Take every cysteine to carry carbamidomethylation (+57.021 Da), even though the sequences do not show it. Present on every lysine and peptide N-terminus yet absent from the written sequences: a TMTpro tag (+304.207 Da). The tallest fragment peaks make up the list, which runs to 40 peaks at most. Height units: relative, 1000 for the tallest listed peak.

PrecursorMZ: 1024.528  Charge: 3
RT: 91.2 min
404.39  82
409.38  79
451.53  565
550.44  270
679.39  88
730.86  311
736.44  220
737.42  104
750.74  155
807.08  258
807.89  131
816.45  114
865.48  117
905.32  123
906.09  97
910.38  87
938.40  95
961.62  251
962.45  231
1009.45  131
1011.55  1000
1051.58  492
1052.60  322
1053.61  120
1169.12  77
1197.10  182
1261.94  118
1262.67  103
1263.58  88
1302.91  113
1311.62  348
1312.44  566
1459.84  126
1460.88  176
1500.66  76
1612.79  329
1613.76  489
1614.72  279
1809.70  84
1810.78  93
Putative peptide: VGSSSSESCAQDLPVLVGEEGEVK
Confidence in the match: 90%
PTMs: only the fixed ones; Intensity explained: 54%; Bonds covered: 13 of 23; From protein: Protein SCAF11 (SCAF11, Q99590)
Peak annotations:
mz,ion
451.53,y1
550.44,y2
679.39,y3
736.44,y4
865.48,y5
1051.58,y7
1459.84,y11
730.86,y11++
1262.67,y21++
404.39,b1
938.40,b7
750.74,b12++
1612.79,b13
807.08,b13++
905.32,b15++
961.62,b16++
1197.10,b21++
1261.94,b22++
1311.62,b23++
737.42,y4 isotope
1052.60,y7 isotope

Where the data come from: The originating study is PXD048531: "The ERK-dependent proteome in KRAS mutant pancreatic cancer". organism=Homo sapiens. Sample conditions: material: cultured cells; health: pancreatic ductal adenocarcinoma (KRAS mutant); extract: total peptides (global proteome); multiplexed conditions: SCH772984 1 uM vs vehicle (DMSO), 1 h and 24 h; fraction: 8. The digesting enzyme was trypsin. For these measurements the instrument was Orbitrap Fusion Lumos and fragmentation was done by CID. Fragments were measured at unit resolution, so match them within 0.5 m/z.